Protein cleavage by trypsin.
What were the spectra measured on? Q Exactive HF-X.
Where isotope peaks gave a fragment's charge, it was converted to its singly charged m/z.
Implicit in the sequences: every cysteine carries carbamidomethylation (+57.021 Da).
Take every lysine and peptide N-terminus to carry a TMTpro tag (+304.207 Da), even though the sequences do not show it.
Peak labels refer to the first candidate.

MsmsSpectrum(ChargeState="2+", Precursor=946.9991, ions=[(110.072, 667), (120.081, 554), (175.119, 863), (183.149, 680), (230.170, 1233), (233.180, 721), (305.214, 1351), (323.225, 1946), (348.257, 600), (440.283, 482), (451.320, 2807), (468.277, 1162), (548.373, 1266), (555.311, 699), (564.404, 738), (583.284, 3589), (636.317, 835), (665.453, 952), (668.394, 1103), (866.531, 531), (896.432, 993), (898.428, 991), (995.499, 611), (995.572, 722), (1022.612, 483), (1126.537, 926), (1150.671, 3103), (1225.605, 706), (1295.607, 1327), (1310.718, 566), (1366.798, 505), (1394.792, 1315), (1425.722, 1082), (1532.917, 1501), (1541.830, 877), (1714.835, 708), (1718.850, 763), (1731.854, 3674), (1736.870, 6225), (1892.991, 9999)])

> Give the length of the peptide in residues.
Length: 14 residues.

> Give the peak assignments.
175.119: y1 | 305.214: intact tag | 440.283: a1 | 468.277: b1 | 555.311: b2 | 583.284: y5 | 668.394: b3 | 866.531: b5 | 898.428: y8 | 995.572: b6 | 1126.537: y10 | 1225.605: y11 | 1310.718: b9 | 1425.722: y13 | 1892.991: parent

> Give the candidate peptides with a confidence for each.
#1 YSLVVELSDTGSYR, 99%